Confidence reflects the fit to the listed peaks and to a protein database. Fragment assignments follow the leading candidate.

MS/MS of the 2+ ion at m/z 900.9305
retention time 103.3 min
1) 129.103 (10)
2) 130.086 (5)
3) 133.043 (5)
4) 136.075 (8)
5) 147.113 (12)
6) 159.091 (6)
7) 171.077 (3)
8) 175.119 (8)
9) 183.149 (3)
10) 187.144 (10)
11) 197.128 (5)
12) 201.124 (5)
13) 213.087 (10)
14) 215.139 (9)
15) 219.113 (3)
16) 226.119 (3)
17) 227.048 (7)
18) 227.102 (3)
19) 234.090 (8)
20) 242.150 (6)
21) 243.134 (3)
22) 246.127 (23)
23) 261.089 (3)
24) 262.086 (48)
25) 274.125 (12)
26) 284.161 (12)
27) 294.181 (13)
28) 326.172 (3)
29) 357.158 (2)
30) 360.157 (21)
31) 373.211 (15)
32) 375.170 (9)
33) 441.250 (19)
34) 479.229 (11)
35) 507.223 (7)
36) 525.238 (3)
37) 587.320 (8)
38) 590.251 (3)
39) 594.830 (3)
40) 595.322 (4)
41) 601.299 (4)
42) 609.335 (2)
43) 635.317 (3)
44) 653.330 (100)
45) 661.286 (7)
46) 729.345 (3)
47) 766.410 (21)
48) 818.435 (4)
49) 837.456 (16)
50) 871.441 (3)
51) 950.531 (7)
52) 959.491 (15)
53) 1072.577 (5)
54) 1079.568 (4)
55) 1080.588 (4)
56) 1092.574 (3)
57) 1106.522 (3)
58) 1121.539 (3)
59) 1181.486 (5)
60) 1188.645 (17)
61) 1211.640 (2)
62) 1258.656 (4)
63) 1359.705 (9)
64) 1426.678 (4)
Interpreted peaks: 147.113 [y1 +K]; 294.181 [y2 +F]; 441.250 [y3 +F]; 653.330 [y5 +PD]; 766.410 [y6 +L]; 837.456 [y7 +A]; 950.531 [y8 +L]; 1079.568 [y9 +E]; 1426.678 [y12 +TDM]; 262.086 [b2 +TC[+57.0215]]; 375.170 [b3 +I]; 129.103 [y1-H2O]; 130.086 [y1-NH3]; 635.317 [y5-H2O]; 357.158 [b3-H2O]; 234.090 [a2]; 187.144 [internal-IT-CO]; 197.128 [internal-IT-H2O]; 213.087 [internal-PD]; 215.139 [internal-IT]; 243.134 [internal-EL]; 246.127 [internal-C[+57.0215]I-CO]; 261.089 [internal-ME]; 274.125 [internal-C[+57.0215]I]; 326.172 [internal-LPD]; 360.157 [internal-PDF]; 507.223 [internal-PDFF]; 133.043 [imm(C(cam))]
Call: TC[+57.0215]ITDMELALPDFFK
Assignment confidence: 99%
Other possibilities: n/a
Elemental formula: C81H125N17O25S2 | Calculated mass: 1799.8474 Da | Precursor mass error: -0.5 ppm | Matched intensity: 66% | Cleavages seen: 10 of 14 | Stretches of unproven order: T1-C2, T4-M6, P11-D12

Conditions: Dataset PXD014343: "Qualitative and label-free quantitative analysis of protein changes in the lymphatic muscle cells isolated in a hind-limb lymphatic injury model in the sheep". Organism(s): Ovis aries. Recorded for this sample: material: primary lymphatic muscle cells (cultured); medium: DMEM high glucose with 10% fetal bovine serum; pooling: cells pooled from three sheep by leg of origin. The sample was digested using trypsin. Note that the instrument was Q Exactive.